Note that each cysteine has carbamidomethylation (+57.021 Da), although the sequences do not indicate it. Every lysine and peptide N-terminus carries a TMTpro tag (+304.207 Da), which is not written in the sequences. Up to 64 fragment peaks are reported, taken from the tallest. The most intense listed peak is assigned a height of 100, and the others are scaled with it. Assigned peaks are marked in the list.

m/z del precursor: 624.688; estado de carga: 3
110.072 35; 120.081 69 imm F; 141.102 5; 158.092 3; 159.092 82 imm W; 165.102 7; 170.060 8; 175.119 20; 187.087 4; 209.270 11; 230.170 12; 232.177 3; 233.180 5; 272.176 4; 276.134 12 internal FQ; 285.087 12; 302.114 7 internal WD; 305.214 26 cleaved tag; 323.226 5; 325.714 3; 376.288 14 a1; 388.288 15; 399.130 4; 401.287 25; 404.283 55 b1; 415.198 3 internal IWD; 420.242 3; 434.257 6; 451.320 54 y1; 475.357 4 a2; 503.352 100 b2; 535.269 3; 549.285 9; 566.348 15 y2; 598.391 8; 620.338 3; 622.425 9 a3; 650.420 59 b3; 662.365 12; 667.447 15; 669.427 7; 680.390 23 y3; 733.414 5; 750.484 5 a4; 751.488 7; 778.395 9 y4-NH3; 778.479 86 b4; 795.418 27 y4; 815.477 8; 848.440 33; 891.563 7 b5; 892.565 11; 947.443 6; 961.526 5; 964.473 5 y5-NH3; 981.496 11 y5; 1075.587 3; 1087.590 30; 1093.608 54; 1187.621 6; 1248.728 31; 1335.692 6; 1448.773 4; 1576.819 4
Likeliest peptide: VVFQIWDNDK (firm)
Modifications: only the fixed ones; Explained intensity: 60%; Measured neutral mass: 1871.042 Da; Stretches of unproven order: none

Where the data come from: Material from Homo sapiens was analysed. Peptides were produced with trypsin as the protease. Spectra from Q Exactive HF-X. Charge deconvolution was applied to those fragments whose charge was readable.